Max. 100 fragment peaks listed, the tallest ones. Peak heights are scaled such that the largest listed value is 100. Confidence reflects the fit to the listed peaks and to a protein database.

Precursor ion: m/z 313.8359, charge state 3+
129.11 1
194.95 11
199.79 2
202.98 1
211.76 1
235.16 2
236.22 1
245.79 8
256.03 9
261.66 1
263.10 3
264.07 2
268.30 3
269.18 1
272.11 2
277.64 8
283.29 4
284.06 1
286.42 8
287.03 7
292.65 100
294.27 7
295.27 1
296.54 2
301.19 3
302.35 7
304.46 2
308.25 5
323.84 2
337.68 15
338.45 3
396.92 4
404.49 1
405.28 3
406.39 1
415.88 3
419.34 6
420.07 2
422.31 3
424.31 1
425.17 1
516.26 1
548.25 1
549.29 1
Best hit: M(+15.99)KEIQFK
Match probability: 90%
Calculated monoisotopic mass: 938.4895 Da; Intensity explained: 7%; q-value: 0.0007; Observed mass: 938.486 Da; Residues whose order the peaks leave open: K2-E3, F6-K7
Ions assigned:
  268.30 y4^2
  294.27 y2
  396.92 y6^2
  422.31 y3

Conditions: The sample analysed here came from Bacteroides thetaiotaomicron. Sample details: strain: 3731. The digesting enzyme was trypsin. Measured on LTQ Orbitrap Classic (CID). Low-resolution MS/MS; allow 0.5 m/z on fragment masses.